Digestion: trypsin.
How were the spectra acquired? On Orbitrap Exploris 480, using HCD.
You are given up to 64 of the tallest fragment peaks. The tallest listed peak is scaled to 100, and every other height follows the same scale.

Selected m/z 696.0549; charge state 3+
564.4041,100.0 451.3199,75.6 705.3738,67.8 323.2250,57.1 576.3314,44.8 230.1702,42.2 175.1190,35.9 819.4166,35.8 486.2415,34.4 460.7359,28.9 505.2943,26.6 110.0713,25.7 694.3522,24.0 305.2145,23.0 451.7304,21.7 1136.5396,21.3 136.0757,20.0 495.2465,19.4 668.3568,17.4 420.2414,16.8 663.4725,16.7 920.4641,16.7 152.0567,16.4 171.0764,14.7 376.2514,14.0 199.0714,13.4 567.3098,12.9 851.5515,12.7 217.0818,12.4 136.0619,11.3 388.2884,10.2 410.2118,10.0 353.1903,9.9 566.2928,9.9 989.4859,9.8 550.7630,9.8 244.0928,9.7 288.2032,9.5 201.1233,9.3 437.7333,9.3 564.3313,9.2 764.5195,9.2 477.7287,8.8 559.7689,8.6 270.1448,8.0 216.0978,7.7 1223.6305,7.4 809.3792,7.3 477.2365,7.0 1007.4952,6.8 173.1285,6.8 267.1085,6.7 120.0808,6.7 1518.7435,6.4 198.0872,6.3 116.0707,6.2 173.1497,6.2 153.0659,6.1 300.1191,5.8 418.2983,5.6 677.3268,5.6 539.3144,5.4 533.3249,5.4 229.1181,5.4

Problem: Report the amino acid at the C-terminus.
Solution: Lysine, written K.

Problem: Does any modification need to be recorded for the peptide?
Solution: Yes, report a TMTpro tag on the N-terminus and a TMTpro tag on K14.

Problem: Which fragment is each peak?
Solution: 451.3199 is y1; 564.4041 is y2; 663.4725 is y3; 764.5195 is y4; 851.5515 is y5; 376.2514 is b1; 505.2943 is b2; 576.3314 is b3; 705.3738 is b4; 819.4166 is b5; 920.4641 is b6; 1007.4952 is b7; 1136.5396 is b8; 989.4859 is b7-18; 173.1285 is int. TV-28; 198.0872 is int. NT-18; 199.0714 is int. SE-18; 201.1233 is int. TV; 216.0978 is int. NT; 217.0818 is int. SE; 229.1181 is int. EV; 244.0928 is int. EN; 305.2145 is intact tag

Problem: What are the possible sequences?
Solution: (tmtpro)-AEAENTSEVSTVLK(tmtpro), probability 99%

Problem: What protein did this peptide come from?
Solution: Serine/threonine-protein kinase N1 (PKN1, Q16512), residues 383 to 396.

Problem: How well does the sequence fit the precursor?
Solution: Theoretical m/z 696.0556; mass error -1.0 ppm.

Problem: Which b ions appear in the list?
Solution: b1, b2, b3, b4, b5, b6, b7 and b8.